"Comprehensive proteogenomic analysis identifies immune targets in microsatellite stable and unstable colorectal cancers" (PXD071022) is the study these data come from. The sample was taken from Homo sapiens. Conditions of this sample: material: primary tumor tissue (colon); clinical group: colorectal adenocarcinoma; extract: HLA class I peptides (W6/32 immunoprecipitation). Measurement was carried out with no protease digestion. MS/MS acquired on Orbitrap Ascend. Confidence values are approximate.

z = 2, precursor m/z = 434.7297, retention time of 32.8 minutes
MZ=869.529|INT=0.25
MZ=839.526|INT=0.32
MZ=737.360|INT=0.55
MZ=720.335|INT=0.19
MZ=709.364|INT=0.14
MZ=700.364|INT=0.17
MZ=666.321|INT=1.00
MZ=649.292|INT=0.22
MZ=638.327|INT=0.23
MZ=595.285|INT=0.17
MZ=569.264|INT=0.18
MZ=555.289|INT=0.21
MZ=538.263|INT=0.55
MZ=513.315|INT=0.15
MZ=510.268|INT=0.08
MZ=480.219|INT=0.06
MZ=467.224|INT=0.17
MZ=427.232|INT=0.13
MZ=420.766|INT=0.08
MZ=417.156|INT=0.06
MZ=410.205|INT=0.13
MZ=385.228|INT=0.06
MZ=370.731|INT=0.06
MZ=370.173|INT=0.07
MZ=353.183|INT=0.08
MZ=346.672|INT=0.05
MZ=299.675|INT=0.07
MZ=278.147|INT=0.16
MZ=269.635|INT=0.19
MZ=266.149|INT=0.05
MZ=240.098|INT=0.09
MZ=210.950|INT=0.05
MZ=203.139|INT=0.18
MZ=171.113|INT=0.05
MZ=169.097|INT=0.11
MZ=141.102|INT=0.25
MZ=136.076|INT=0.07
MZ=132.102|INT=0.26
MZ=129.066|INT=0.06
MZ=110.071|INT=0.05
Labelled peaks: y1 (132.102); y2 (203.139); y7 (700.364); b2 (169.097); b3 (266.149); b4 (353.183); b5 (410.205); b6 (538.263); b7 (666.321); b8 (737.360); b7-NH3 (649.292); b8-NH3 (720.335); a2 (141.102); a6 (510.268); a7 (638.327); a8 (709.364); internal PSGQ (370.173); internal PPSGQ (467.224); internal PPSGQQ (595.285)
Interpretation: APPSGQQAL [confident]
Modifications: none | Molecular formula: C37H61N11O13 | Intensity explained: 66% | Source protein: Putative gamma-taxilin 2 (TXLNGY, Q9BZA5) | Residues: 76-84 | Stretches of unproven order: A1-P2